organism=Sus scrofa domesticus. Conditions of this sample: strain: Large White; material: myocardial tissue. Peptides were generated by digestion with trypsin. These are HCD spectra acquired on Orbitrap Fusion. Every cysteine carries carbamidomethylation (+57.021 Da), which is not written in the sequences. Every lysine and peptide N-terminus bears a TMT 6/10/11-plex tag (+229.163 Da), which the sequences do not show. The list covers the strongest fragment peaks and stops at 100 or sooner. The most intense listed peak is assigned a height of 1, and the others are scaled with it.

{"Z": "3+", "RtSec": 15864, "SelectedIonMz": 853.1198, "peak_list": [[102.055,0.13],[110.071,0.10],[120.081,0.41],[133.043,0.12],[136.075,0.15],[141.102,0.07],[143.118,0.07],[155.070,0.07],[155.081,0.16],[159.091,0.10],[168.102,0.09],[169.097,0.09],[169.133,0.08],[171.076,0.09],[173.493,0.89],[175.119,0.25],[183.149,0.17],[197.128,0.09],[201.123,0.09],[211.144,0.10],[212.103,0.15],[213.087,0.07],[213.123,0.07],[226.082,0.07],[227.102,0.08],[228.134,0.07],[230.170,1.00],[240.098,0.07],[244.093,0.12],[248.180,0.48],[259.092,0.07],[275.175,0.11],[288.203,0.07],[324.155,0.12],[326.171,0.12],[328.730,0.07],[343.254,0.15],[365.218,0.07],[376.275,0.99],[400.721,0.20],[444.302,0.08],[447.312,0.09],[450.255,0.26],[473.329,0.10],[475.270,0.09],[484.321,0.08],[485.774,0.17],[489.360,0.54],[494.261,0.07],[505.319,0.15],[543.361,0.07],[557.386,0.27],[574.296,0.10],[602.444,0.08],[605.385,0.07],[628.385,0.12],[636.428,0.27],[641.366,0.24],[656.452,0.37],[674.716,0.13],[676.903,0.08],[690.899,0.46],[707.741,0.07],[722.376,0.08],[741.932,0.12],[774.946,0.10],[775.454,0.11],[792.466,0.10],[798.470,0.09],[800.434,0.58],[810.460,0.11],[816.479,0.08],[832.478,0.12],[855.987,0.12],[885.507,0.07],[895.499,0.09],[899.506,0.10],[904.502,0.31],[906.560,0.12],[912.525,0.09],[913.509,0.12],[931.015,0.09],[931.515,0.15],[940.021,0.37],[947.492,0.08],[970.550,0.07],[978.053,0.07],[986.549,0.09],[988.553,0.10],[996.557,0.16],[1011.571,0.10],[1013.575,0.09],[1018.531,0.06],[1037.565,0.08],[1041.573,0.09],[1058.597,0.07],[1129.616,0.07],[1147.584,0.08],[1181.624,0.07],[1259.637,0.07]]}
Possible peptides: {"GSTPLDVAAASVMDNNELALALR": 0.90}
Modifications: only the fixed ones | Calculated monoisotopic mass: 2556.3420 Da | Precursor mass error: -1.7 ppm | Intensity explained: 21% | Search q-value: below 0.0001 | Neutral mass: 2556.338 Da | Residues the ladder does not order: G1-T3, P4-D6, A10-V12, M13-D14, N15-E17, A19-A21
Ions assigned: 175.119 = y1, 288.203 = y2, 543.361 = y5, 656.452 = y6, 328.730 = y6++, 1013.575 = y9, 1259.637 = y11, 475.270 = b3, 800.434 = b6, 899.506 = b7, 970.550 = b8, 1041.573 = b9, 996.557 = y9-NH3, 1181.624 = b11-H2O, 102.055 = imm. E, 230.170 = tag ion